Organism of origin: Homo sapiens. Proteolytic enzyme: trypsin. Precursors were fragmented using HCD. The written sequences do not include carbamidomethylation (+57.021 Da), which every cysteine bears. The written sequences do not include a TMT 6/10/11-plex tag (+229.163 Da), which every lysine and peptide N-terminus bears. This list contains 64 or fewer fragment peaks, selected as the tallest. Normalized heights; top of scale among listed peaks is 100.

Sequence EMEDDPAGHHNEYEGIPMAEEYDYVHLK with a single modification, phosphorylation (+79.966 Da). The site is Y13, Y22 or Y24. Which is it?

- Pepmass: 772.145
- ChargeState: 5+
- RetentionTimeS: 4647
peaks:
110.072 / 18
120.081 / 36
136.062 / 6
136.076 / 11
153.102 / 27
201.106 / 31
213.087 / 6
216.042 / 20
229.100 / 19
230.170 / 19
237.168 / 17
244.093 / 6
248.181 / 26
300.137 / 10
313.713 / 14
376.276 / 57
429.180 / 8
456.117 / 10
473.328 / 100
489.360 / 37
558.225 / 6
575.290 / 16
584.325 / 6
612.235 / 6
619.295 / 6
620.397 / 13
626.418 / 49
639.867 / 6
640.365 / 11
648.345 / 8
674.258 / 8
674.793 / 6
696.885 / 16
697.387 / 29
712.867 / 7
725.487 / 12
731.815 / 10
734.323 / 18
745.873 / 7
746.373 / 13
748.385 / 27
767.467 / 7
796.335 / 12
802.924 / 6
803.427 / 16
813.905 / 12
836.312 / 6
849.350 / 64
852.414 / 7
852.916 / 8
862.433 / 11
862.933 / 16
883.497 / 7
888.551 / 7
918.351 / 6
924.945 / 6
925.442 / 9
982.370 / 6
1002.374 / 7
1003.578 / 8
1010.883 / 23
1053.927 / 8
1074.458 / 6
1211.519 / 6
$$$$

Y13 fits y_12^3 at 575.290, y_10^2 at 748.385 and b_15^2 at 1010.883; the alternative, Y22, fails to. On the basis of y_12^3 at 575.290, y_10^2 at 748.385 and b_15^2 at 1010.883, the site that fits is Y13, not Y24. The modification is located at Y13, i.e. EMEDDPAGHHNEY[Phospho]EGIPMAEEYDYVHLK.

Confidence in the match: near certain
Peak labels: 849.350 b_5 | 376.276 y_1 | 626.418 y_3 | 489.360 y_2 | 201.106 PM-CO internal | 748.385 y_10^2 | 1010.883 b_15^2 | 216.042 immonium Y(ph) | 229.100 PM internal | 230.170 tag ion | 110.072 immonium H | 734.323 b_4 | 862.933 y_12^2 M+1 | 575.290 y_12^3 | 313.713 y_3^2 | 796.335 b_12^2 | 725.487 y_4 | 813.905 y_11^2 | 136.076 immonium Y | 862.433 y_12^2 | 731.815 b_11^2 | 300.137 PMA internal | 674.258 b_15^3 | 1003.578 y_6 | 429.180 PMAE internal | 648.345 y_8^2 | 888.551 y_5 | 1002.374 b_15-NH3^2 | 712.867 y_9^2 | 1074.458 b_8 | 213.087 DP internal | 1211.519 b_9 | 982.370 b_14^2 | 244.093 NE internal | 674.793 b_10^2 | 558.225 PMAEE internal | 612.235 b_13^3 | 619.295 b_3